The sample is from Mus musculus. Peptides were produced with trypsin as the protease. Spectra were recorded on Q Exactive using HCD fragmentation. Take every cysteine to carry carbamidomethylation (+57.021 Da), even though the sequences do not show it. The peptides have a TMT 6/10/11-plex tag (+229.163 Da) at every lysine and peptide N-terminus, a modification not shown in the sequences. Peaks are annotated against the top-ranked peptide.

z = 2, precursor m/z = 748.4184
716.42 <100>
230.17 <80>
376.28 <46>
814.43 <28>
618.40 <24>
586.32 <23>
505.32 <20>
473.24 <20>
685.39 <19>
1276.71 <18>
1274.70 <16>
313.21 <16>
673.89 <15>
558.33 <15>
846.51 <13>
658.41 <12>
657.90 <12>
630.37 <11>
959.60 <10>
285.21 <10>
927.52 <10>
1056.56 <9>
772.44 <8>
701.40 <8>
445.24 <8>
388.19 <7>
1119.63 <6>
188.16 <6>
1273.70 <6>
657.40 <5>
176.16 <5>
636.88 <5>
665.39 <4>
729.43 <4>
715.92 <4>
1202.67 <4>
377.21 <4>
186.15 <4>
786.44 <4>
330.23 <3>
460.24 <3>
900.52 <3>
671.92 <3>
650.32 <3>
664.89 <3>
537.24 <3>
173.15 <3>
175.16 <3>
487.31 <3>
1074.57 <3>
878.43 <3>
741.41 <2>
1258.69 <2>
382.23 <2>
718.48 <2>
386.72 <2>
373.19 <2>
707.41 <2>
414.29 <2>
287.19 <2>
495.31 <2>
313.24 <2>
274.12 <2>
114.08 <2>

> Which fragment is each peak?
230.17 = cleaved tag; 373.19 = int. CLV; 376.28 = y1; 377.21 = b1; 473.24 = b2-CH4SO; 487.31 = y2-H2O; 505.32 = y2; 537.24 = b2; 586.32 = b3-CH4SO; 618.40 = y3; 650.32 = b3; 685.39 = b4-CH4SO; 716.42 = precursor-CH4SO^2; 729.43 = y4-H2O; 814.43 = b5-CH4SO; 846.51 = y5; 878.43 = b5; 927.52 = b6-CH4SO; 959.60 = y6; 1056.56 = b7-CH4SO; 1119.63 = y7

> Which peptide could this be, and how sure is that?
M[Oxidation]CLVEIEK, 0.99

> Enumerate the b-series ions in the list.
b1, b2, b3 and b5.